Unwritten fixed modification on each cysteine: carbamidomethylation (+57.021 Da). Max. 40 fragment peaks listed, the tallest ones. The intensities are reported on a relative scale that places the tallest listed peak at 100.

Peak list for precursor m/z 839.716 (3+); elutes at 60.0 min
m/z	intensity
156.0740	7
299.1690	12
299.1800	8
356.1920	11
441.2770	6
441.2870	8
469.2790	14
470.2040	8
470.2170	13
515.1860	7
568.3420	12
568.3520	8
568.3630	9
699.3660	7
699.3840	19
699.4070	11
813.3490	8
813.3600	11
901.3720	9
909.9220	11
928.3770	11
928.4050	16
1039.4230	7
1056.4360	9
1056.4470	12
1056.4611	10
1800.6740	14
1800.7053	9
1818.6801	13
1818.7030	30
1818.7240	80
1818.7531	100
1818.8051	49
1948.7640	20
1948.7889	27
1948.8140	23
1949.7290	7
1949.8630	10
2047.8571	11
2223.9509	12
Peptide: GIQGIVMPGCAETFQDSQQWQH
Certainty: 90%
Not ruled out: none
Calculated monoisotopic mass: 2516.1213 Da
Intensity explained: 37%
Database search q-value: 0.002
Specificity: one end was not made by the enzyme
Order not fixed by the main ion series: G1-Q3, P8-F14, S17-Q19, W20-Q21
Assignments:
y1: 156.07
y3: 470.22
y6: 813.36
y7: 928.38
y8: 1056.45
y15: 1818.75
b3: 299.17
b4: 356.19
b5: 469.28
b6: 568.34
b7: 699.38
y8-NH3: 1039.42
y15-H2O: 1800.71
y15-NH3²⁺: 901.37

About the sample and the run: In terms of species, the sample is from Gossypium hirsutum. Experimental condition: material: cottonseed meal protein isolate; treatment: gossypol removal (phosphoric acid in ethanol). Proteins were subjected to digestion with trypsin. Data were collected on TripleTOF 6600.